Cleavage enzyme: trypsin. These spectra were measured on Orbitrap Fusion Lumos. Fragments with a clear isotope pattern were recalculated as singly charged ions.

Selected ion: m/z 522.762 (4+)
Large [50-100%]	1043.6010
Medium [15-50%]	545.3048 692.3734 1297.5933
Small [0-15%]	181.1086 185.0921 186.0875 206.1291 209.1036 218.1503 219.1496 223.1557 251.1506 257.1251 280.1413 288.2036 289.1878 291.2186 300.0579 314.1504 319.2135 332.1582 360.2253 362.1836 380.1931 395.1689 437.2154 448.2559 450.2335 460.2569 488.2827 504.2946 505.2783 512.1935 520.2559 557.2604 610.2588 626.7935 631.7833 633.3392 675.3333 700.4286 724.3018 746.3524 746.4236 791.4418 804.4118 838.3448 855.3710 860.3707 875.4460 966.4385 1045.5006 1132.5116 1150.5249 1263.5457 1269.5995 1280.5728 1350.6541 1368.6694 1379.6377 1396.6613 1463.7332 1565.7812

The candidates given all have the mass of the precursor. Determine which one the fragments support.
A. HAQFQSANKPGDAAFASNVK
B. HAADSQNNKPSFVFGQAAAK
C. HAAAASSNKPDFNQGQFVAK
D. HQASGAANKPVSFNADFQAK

The peptide is HAADSQNNKPSFVFGQAAAK (B).

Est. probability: 0.99
Annotation:
692.3734: y7
545.3048: y6
1297.5933: b12
1280.5728: b12-NH3
838.3448: b8
1150.5249: b11
209.1036: b2
1269.5995: a12
1132.5116: b11-H2O
1368.6694: a13
332.1582: PSF internal
1396.6613: b13
360.2253: y4
218.1503: y2
966.4385: b9
395.1689: b4
289.1878: y3
1379.6377: b13-NH3
610.2588: b6
724.3018: b7
186.0875: GQ internal
488.2827: y5
257.1251: GQA internal
314.1504: PSF-H2O internal
791.4418: y8
460.2569: KPSF internal
280.1413: b3
181.1086: a2
185.0921: PS internal